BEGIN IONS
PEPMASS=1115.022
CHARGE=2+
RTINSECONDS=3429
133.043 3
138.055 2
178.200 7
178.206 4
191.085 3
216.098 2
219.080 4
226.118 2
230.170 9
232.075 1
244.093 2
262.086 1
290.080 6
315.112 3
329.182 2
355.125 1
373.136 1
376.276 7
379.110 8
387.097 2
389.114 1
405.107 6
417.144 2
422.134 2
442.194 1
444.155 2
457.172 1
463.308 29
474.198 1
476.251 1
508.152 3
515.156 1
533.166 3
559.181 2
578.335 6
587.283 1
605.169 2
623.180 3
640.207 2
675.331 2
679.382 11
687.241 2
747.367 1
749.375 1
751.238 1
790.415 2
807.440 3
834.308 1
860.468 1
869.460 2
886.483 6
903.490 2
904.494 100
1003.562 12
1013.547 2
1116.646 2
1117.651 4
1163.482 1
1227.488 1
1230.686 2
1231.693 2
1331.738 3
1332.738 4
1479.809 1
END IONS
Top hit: M[Oxidation]AC[Carbamidomethyl]EDQFTNLVPQTDSK[TMT6plex]
Reliability: secure
Mods: oxidation on M1, carbamidomethylation on C3 and a TMT 6/10/11-plex tag on K17
Molecular formula: C90[13C]4H150N23[15N]O34S2
Explained intensity: 86%
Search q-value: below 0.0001
Protein match: Aldehyde oxidase 3 (Aox3, G3X982)
Position in protein: 1309-1325
Measured neutral mass: 2228.029 Da
Residues whose order the peaks leave open: M1-A2
Peaks accounted for:
| m/z | ion |
|---|---|
| 376.276 | y1 |
| 463.308 | y2 |
| 578.335 | y3 |
| 679.382 | y4 |
| 807.440 | y5 |
| 904.494 | y6 |
| 1003.562 | y7 |
| 1116.646 | y8 |
| 1230.686 | y9 |
| 1331.738 | y10 |
| 219.080 | b2 |
| 379.110 | b3 |
| 508.152 | b4 |
| 623.180 | b5 |
| 751.238 | b6 |
| 790.415 | y5-NH3 |
| 886.483 | y6-H2O |
| 315.112 | b3-CH4SO |
| 444.155 | b4-CH4SO |
| 559.181 | b5-CH4SO |
| 605.169 | b5-H2O |
| 687.241 | b6-CH4SO |
| 834.308 | b7-CH4SO |
| 191.085 | a2 |
| 216.098 | TN internal |
| 226.118 | PQ internal |
| 232.075 | AC[Carbamidomethyl] internal |
| 244.093 | DQ internal |
| 262.086 | C[Carbamidomethyl]E-CO internal |
| 290.080 | C[Carbamidomethyl]E internal |
| 329.182 | TNL internal |
| 355.125 | EDQ-H2O internal |
| 373.136 | EDQ internal |
| 387.097 | C[Carbamidomethyl]ED-H2O internal |
| 405.107 | C[Carbamidomethyl]ED internal |
| 442.194 | PQTD internal |
| 476.251 | FTNL internal |
| 533.166 | C[Carbamidomethyl]EDQ internal |
| 133.043 | imm(C(cam)) |
| 230.170 | intact tag |
| 1231.693 | y9+i |
| 1332.738 | y10+i |

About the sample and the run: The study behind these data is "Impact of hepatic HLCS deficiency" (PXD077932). Source organism: Mus musculus. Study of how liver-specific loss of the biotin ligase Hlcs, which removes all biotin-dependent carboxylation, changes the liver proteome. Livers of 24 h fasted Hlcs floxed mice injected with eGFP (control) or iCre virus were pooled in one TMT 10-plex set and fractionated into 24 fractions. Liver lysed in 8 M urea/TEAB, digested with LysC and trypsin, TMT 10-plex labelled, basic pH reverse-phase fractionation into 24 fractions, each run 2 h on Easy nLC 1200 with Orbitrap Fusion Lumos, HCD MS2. Conditions of this sample: run type: fraction series; material: liver; genotype: Hlcs floxed; time: 24 h fasted; tmt mix: eGFP-injected control and iCre-injected Hlcs liver knockout; fraction: 22. The peptides result from digestion with trypsin. Spectra from Orbitrap Fusion Lumos, fragmentation method HCD.